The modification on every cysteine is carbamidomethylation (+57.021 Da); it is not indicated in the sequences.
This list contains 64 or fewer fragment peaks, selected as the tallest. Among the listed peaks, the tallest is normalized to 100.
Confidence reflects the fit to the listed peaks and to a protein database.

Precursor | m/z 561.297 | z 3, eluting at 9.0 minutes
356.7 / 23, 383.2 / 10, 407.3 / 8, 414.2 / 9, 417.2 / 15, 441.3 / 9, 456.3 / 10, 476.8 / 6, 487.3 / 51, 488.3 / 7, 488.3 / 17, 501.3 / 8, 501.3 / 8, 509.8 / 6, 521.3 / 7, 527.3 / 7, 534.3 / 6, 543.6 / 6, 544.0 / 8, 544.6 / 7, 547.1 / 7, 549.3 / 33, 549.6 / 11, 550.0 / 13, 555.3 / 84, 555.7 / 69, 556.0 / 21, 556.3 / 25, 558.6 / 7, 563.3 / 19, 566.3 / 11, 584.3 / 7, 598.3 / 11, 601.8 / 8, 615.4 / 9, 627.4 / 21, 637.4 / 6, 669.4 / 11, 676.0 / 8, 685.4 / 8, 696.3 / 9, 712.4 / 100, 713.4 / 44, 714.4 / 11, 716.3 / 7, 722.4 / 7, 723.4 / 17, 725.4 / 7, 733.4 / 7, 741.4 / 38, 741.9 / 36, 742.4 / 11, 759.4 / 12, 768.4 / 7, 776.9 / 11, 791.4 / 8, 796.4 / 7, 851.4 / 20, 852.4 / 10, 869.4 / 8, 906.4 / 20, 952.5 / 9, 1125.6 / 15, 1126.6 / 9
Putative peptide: EADLKPSQTPQPKDK
Reliability: 0.99
Runners-up: nothing close
Formula: C72H120N20O26
Theoretical neutral mass: 1680.8683 Da
Bond coverage: 7 of 14
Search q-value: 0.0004
Protein: Receptor expression-enhancing protein 6 (REEP6, Q96HR9)
Measured neutral mass: 1680.869 Da
Stretches of unproven order: A2-L4, P6-Q8, P12-K15
Peak identities: y6++ at 356.7, y7++ at 407.3, b9-H2O++ at 476.8, y4 at 487.3, y4 M+1 at 488.3, b10++ at 534.3, prec-H2O+++ at 555.3, y10++ at 563.3, b11++ or y5-NH3 at 598.3, y5 at 615.4, y11++ at 627.4, b6-NH3 at 637.4, y6 at 712.4, y6 M+1 at 713.4, b7-H2O at 723.4, b7 or y13++ at 741.4, b14-H2O++ at 759.4, y14++ at 776.9, y7-NH3 at 796.4, b8-H2O at 851.4, b8-H2O M+1 at 852.4, b8 at 869.4, b9-H2O at 952.5, y10 at 1125.6, y10 M+1 at 1126.6

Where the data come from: The sample originates from Homo sapiens. Sample conditions: material: neural retina; clinical group: healthy (no visual impairment). The digesting enzyme was chymotrypsin. Analysis was carried out on timsTOF Pro 2. Low-resolution MS/MS; allow 0.5 m/z on fragment masses.